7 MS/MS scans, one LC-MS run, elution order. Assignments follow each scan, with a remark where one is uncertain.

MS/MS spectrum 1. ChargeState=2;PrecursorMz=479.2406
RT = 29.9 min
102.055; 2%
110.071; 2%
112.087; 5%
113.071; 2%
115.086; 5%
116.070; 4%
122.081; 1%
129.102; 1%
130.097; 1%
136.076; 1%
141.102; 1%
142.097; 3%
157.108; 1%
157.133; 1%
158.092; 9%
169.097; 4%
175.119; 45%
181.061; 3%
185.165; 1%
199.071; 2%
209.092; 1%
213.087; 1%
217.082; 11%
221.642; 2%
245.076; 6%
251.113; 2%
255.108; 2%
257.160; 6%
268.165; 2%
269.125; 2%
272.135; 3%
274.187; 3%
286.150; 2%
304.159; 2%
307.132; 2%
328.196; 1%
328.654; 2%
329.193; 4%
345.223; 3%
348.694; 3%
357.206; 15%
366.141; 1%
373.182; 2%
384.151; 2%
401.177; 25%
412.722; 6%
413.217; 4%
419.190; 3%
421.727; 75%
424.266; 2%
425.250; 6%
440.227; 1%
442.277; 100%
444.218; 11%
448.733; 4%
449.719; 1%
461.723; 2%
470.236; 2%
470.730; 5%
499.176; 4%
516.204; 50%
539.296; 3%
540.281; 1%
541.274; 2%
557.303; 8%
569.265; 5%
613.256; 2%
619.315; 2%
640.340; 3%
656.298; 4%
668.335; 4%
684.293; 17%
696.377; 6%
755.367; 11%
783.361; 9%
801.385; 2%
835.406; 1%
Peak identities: 102.055 = immonium E, 112.087 = immonium R-NH3, 141.102 = int(PA-CO), 157.108 = y1-H2O, 158.092 = y1-NH3, 169.097 = int(PA), 175.119 = y1, 213.087 = int(DP), 217.082 = a2, 221.642 = y4++, 245.076 = b2, 257.160 = y2-NH3, 268.165 = int(PAV), 272.135 = int(RD), 274.187 = y2, 286.150 = int(ER), 307.132 = b5++, 328.196 = y3-NH3, 345.223 = y3, 348.694 = y6-NH3++, 357.206 = y6++, 373.182 = a3, 384.151 = b3-NH3, 401.177 = b3, 412.722 = y7-H2O++, 413.217 = y7-NH3++, 421.727 = y7++, 424.266 = y4-H2O, 425.250 = y4-NH3, 440.227 = int(RDPA), 442.277 = y4, 470.236 = precursor-H2O++, 470.730 = precursor-NH3++, 499.176 = b4-NH3, 516.204 = b4, 539.296 = y5-H2O, 540.281 = y5-NH3, 557.303 = y5, 613.256 = b5, 656.298 = a6, 684.293 = b6, 696.377 = y6-NH3, 755.367 = a7, 783.361 = b7
Top candidate: DERDPAVR
P(correct): 99%

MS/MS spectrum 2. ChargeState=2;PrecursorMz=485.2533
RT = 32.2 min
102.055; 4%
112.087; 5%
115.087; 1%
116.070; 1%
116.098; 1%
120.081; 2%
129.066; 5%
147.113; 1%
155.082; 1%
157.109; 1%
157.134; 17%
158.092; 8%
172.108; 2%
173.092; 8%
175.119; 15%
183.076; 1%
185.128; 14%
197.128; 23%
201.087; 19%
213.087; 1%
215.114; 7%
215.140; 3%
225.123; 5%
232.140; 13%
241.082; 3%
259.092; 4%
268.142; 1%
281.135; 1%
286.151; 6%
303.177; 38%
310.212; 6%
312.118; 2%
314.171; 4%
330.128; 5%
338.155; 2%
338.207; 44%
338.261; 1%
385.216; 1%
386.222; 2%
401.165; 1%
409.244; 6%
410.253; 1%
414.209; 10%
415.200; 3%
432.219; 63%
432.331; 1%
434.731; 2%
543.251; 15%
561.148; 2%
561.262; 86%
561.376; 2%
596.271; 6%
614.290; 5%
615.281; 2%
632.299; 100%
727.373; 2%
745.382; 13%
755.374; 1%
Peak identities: 102.055 = immonium E, 112.087 = immonium R-NH3, 129.066 = int(AG), 157.109 = y1-H2O, 157.134 = int(LA-CO), 158.092 = y1-NH3, 173.092 = int(AE-CO), 175.119 = y1, 183.076 = int(AE-H2O), 185.128 = int(LA), 197.128 = a2, 201.087 = int(AE), 215.114 = y2-NH3, 225.123 = b2, 232.140 = y2, 241.082 = int(EE-H2O), 259.092 = int(EE), 281.135 = y5++, 286.151 = y3-NH3, 303.177 = y3, 310.212 = a3, 312.118 = int(AEE-H2O), 314.171 = int(LAE), 330.128 = int(AEE), 338.207 = b3, 401.165 = int(AEEA), 409.244 = b4, 414.209 = y4-H2O, 432.219 = y4, 543.251 = y5-H2O, 561.262 = y5, 614.290 = y6-H2O, 632.299 = y6, 727.373 = y7-H2O, 745.382 = y7
Top candidate: (pyro)-EILAEEAGR
P(correct): 75%

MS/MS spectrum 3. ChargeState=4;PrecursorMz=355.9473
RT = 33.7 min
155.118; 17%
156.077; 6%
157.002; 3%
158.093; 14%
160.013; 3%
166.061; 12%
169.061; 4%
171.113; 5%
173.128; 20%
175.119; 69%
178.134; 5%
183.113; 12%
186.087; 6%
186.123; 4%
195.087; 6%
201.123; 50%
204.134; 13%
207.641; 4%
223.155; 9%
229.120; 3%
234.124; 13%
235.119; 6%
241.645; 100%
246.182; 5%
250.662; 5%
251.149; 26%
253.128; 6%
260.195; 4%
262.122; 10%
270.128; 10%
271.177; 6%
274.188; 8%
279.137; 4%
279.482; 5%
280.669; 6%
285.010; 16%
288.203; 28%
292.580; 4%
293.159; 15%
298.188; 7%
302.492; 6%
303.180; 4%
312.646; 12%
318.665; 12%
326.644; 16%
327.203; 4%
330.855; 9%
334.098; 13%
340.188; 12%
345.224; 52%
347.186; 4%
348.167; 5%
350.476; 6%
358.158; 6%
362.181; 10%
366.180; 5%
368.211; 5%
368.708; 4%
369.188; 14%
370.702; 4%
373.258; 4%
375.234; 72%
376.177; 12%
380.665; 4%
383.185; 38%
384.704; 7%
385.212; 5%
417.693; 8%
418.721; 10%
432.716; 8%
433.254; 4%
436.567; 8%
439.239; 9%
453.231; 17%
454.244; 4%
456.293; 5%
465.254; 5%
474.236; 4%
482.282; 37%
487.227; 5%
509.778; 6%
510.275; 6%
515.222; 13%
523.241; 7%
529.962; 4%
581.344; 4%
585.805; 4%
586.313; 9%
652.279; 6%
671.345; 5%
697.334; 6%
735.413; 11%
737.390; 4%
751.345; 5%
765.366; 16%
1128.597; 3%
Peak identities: 158.093 = y1-NH3, 175.119 = y1, 223.155 = a2, 251.149 = b2, 271.177 = y2-NH3, 288.203 = y2, 318.665 = b5++, 347.186 = b3-H2O, 348.167 = b3-NH3, 375.234 = y3, 383.185 = b6++, 432.716 = b7++, 436.567 = y11+++, 456.293 = y4-H2O, 474.236 = b8++, 515.222 = int(NRDE), 585.805 = y10++, 765.366 = b6
Top candidate: LHNRDEVT(-h2o)VSLR
P(correct): 90%

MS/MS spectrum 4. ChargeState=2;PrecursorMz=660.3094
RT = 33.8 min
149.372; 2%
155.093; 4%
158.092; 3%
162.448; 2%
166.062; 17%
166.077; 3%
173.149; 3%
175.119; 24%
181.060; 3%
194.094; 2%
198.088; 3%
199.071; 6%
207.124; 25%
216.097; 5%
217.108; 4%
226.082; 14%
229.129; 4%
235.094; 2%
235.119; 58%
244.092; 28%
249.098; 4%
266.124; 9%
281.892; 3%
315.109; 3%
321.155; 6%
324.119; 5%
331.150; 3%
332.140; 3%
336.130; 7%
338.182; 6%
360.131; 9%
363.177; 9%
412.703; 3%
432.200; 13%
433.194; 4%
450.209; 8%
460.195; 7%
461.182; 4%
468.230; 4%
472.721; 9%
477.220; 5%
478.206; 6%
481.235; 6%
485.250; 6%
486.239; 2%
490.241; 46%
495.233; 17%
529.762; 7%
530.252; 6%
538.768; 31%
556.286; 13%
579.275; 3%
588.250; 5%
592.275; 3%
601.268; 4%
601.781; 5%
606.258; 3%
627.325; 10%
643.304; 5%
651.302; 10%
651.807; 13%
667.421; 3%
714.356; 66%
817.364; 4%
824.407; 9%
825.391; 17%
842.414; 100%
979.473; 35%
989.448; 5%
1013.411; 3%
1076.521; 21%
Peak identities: 158.092 = y1-NH3, 175.119 = y1, 207.124 = int(PH-CO), 216.097 = a2, 226.082 = b2-H2O, 235.119 = int(PH), 244.092 = b2, 266.124 = int(HQ), 321.155 = y2-NH3, 324.119 = b3-NH3, 338.182 = y2, 363.177 = int(PHQ), 412.703 = y7-H2O++, 450.209 = a4, 460.195 = b4-H2O, 461.182 = b4-NH3, 477.220 = int(NPHQ), 478.206 = b4, 481.235 = y8-H2O++, 485.250 = y3, 490.241 = y8++, 529.762 = y9-H2O++, 530.252 = y9-NH3++, 538.768 = y9++, 556.286 = y4, 588.250 = b5-H2O, 606.258 = b5, 627.325 = y5, 651.302 = precursor-H2O++, 651.807 = precursor-H2O++ iso1, 714.356 = y6, 817.364 = b8-H2O, 824.407 = y7-H2O, 825.391 = y7-NH3, 842.414 = y7, 979.473 = y8, 1076.521 = y9
Top candidate: ENPHQSAAFYR
P(correct): 99%

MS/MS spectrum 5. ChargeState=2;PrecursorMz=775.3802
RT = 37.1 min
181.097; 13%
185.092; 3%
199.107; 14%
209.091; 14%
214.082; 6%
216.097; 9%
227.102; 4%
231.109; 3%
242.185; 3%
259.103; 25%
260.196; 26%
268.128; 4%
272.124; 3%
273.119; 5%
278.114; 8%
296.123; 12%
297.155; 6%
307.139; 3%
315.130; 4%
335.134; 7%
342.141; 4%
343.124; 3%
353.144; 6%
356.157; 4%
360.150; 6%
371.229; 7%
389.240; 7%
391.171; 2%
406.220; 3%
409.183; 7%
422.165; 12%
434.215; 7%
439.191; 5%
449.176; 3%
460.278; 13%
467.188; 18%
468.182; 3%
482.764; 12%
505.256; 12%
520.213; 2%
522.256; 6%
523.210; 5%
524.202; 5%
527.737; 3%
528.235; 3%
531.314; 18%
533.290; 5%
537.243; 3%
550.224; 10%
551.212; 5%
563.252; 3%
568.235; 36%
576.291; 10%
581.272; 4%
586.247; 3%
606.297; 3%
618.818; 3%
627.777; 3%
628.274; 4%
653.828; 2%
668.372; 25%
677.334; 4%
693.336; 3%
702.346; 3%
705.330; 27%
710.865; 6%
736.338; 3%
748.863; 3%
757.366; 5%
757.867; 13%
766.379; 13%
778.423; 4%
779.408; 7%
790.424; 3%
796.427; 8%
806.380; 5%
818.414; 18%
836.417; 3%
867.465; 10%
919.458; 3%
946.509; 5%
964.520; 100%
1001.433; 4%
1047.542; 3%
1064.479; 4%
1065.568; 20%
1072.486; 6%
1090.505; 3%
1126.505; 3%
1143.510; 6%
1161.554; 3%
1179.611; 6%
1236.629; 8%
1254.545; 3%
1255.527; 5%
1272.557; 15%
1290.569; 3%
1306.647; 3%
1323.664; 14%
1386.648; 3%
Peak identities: 185.092 = int(PS), 199.107 = a2, 209.091 = b2-H2O, 216.097 = int(NT), 227.102 = b2, 242.185 = y2-H2O, 259.103 = int(SGN), 260.196 = y2, 272.124 = int(AAE), 273.119 = int(GNT), 296.123 = b3-H2O, 297.155 = int(PAQ), 353.144 = b4-H2O, 356.157 = int(PSGN), 360.150 = int(SGNT), 371.229 = y3-H2O, 389.240 = y3, 409.183 = int(HAAE), 434.215 = int(PAQH), 460.278 = y4, 467.188 = b5-H2O, 482.764 = y9++, 531.314 = y5, 533.290 = y10++, 537.243 = b11-NH3++, 568.235 = b6-H2O, 576.291 = int(PAQHAA), 581.272 = b12++, 586.247 = b6, 618.818 = y12++, 653.828 = y13-NH3++, 668.372 = y6, 702.346 = y14-NH3++, 710.865 = y14++, 766.379 = precursor-H2O++, 778.423 = y7-H2O, 779.408 = y7-NH3, 796.427 = y7, 867.465 = y8, 946.509 = y9-H2O, 964.520 = y9, 1001.433 = b10-H2O, 1065.568 = y10, 1072.486 = b11-H2O, 1090.505 = b11, 1143.510 = b12-H2O, 1179.611 = y11, 1236.629 = y12, 1272.557 = b13-H2O, 1290.569 = b13, 1306.647 = y13-NH3, 1323.664 = y13
Top candidate: EPSGNTPAQHAAEIK
P(correct): 99%

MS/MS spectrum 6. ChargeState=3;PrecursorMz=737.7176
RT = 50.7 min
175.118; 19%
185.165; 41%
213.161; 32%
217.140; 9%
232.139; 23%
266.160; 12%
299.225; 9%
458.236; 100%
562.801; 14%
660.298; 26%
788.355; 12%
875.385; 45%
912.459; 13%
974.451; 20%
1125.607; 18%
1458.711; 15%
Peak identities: 175.118 = y1, 185.165 = a2, 213.161 = b2, 232.139 = y2, 266.160 = int(HK), 458.236 = y4, 562.801 = b10++, 660.298 = y6, 788.355 = y7, 875.385 = y8, 974.451 = y9
Top candidate: VLLYHKPSGEIVSQSDPEGR
P(correct): 90%

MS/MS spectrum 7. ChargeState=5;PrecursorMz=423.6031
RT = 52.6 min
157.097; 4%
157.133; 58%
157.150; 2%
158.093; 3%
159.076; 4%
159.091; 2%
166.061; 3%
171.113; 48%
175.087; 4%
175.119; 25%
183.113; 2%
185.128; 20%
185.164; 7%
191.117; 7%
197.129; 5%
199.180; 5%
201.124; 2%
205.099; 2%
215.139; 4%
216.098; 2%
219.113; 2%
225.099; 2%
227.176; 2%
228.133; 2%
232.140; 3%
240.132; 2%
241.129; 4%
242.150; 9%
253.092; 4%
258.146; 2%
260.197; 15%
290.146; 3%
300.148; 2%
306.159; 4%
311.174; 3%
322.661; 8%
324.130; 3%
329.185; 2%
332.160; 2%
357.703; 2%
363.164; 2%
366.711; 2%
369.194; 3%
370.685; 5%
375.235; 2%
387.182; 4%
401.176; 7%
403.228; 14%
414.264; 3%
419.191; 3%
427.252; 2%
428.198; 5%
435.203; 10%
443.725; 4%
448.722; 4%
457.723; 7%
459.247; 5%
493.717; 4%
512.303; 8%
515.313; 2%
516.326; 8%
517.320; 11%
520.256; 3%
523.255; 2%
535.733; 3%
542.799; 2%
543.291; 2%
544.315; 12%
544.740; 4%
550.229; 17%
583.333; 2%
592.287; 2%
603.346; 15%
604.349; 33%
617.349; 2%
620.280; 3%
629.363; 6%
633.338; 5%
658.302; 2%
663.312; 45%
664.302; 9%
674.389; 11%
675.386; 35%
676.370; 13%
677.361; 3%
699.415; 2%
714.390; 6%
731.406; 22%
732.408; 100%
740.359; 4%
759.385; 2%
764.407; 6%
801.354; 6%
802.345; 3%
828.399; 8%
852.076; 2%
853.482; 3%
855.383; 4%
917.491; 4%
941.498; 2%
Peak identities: 158.093 = y1-NH3, 175.119 = y1, 232.140 = y2, 363.164 = y9+++, 369.194 = y3, 370.685 = y6++, 401.176 = b7++, 419.191 = y7-H2O++, 428.198 = y7++, 448.722 = b8-H2O++, 457.723 = b8++, 493.717 = y8++, 535.733 = y9-NH3++, 740.359 = y6, 801.354 = b7, 855.383 = y7
Top candidate: HKN(deam)GAYEIITMDHSFHGR
P(correct): 55%

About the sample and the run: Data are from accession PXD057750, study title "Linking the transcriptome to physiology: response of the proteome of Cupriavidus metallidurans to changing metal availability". Source species: Cupriavidus metallidurans CH34. Cupriavidus metallidurans CH34 and its plasmid-free derivative AE104 were challenged with a toxic metal mix or starved of metals with EDTA and compared with untreated controls. Label-free bottom-up proteomics measured the proteome changes after 3 hours (1.5 cell duplications), in soluble and membrane fractions. Sample conditions: medium: Tris-buffered mineral salt medium with sodium gluconate. Digestion of the proteins employed trypsin. Mass spectrometer Orbitrap Exploris 480, fragmentation HCD.